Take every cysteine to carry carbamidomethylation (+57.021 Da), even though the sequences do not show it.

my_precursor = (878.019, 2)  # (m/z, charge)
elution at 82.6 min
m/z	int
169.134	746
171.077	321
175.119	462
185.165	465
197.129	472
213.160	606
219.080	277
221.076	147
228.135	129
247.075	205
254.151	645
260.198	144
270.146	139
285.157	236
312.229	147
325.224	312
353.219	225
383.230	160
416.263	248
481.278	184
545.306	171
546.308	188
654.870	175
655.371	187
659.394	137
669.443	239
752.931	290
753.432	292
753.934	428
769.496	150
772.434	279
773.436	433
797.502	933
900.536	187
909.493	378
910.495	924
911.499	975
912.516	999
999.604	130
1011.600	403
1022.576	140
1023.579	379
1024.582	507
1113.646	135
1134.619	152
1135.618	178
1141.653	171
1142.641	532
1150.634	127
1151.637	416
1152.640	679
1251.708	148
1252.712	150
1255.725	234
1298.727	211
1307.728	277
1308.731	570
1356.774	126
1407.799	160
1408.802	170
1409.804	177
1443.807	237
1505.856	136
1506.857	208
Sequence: LVVSTIMVN[Deamidated]QGPVLKR
Est. probability: 0.99
Molecular formula: C78H139N21O22S; Intensity explained: 25%; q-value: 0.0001; Observed mass: 1754.023 Da; Order not shown by the fragments: L1-V2, V8-N9, G11-K15
Fragment annotation:
y1: 175.119
a2: 185.165
b2: 213.160
internal-GPV: 254.151
b3: 312.229
y6: 669.443
y7: 797.502
y9: 1011.600
y10: 1142.641
y11: 1255.725
y12: 1356.774
y13: 1443.807

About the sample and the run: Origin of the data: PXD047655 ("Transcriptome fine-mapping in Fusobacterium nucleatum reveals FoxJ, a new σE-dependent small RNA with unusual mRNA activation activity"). organism=Fusobacterium nucleatum subsp. nucleatum ATCC 23726. Recorded for this sample: strain: ATCC 23726; material: cells; genome: NZ_CP028109.1. Digestion: trypsin. Fragmentation: HCD; instrument: Orbitrap Fusion.